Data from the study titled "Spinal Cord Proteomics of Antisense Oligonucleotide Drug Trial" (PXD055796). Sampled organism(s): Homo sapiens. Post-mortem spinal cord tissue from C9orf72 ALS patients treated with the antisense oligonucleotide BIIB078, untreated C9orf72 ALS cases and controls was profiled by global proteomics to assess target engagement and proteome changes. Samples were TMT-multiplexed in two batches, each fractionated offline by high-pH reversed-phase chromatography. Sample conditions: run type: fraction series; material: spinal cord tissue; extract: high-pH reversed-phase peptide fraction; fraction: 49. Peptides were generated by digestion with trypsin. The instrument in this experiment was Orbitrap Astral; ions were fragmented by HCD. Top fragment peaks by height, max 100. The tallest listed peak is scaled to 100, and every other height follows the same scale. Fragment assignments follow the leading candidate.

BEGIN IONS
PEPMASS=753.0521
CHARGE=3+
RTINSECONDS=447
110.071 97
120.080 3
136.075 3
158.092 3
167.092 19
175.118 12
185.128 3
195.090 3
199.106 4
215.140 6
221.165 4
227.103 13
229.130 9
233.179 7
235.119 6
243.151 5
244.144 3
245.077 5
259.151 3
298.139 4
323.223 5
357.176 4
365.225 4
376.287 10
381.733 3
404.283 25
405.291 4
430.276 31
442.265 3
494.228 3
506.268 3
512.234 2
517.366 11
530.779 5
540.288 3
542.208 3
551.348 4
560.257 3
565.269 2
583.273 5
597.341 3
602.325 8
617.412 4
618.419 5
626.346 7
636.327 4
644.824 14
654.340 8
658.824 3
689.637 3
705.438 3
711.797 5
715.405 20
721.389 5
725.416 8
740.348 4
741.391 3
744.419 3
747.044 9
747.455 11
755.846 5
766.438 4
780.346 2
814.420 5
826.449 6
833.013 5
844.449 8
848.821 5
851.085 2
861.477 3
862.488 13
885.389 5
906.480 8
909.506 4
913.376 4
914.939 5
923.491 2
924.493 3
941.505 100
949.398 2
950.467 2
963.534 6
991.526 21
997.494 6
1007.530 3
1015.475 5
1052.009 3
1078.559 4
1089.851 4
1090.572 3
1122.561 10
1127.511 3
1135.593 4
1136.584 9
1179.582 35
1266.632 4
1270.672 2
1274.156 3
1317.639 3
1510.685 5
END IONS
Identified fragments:
| m/z | ion |
|---|---|
| 175.118 | y(1) |
| 430.276 | y(4) |
| 602.325 | y(6) |
| 715.405 | y(7) |
| 844.449 | y(8) |
| 941.505 | y(9) |
| 1078.559 | y(10) |
| 1135.593 | y(11) |
| 1266.632 | y(12) |
| 1510.685 | y(14) |
| 755.846 | y(14)(2+) |
| 404.283 | b(1) |
| 517.366 | b(2) |
| 618.419 | b(3) |
| 747.455 | b(4) |
| 862.488 | b(5) |
| 991.526 | b(6) |
| 1122.561 | b(7) |
| 1179.582 | b(8) |
| 658.824 | b(9)(2+) |
| 158.092 | y(1)-17 |
| 229.130 | y(2)-17 |
| 826.449 | y(8)-18 |
| 923.491 | y(9)-18 |
| 530.779 | y(10)-18(2+) |
| 997.494 | b(16)-18(2+) |
| 376.287 | a(1) |
| 963.534 | a(6) |
| 747.044 | p-18(3+) |
| 185.128 | internal AI |
| 199.106 | internal PE-28 |
| 215.140 | internal LT |
| 227.103 | internal PE |
| 235.119 | internal HP |
| 245.077 | internal ED |
| 357.176 | internal IGDA |
| 512.234 | internal PEIGD |
| 583.273 | internal PEIGDA |
| 110.071 | immonium H |
Proposed sequence: [+304.2071]-VLTEDEMGHPEIGDAIAR
Match probability: 99%
Theoretical neutral mass: 2256.1381 Da
Precursor error: -1.6 ppm
Explained intensity: 67%
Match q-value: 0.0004
Source protein: Farnesyl pyrophosphate synthase (FDPS, P14324)
Species: Homo sapiens
Precursor neutral mass: 2256.134 Da
Order not shown by the fragments: G13-D14, A15-A17